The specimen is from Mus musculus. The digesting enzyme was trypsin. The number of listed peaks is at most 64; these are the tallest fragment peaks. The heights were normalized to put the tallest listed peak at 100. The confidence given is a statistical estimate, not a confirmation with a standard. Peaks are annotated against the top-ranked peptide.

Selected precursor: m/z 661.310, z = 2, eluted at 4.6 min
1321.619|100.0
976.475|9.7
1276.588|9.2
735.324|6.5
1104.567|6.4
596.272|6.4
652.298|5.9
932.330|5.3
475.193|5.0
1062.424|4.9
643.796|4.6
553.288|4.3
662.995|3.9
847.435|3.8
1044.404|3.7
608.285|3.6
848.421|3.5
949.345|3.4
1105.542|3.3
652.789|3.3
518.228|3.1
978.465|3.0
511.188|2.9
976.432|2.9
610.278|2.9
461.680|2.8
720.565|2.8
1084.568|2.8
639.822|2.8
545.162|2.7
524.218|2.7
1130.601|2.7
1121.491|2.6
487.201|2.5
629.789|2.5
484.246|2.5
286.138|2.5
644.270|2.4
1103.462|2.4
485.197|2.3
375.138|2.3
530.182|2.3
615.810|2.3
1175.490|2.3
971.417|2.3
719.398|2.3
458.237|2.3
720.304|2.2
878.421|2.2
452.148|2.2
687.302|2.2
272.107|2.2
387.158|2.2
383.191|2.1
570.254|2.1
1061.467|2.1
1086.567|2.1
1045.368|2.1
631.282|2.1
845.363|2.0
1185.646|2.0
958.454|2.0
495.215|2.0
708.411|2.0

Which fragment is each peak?
847.435: y7
976.475: y8
1104.567: y9
475.193: b3
949.345: b7
1062.424: b8
958.454: y8-H2O
1086.567: y9-H2O
932.330: b7-NH3
1044.404: b8-H2O
652.298: precursor-H2O^2
1321.619: precursor

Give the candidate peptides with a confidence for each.
(+57.02)-C(+57.02)KEENC(+57.02)AILK (fairly confident)

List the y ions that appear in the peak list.
y7, y8 and y9.

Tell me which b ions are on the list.
b3, b7 and b8.

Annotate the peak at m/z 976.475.
m/z 976.475: y8, the last 8 residues (EENCAILK), charge 1+.

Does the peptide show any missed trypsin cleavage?
Missed after K2; count 1.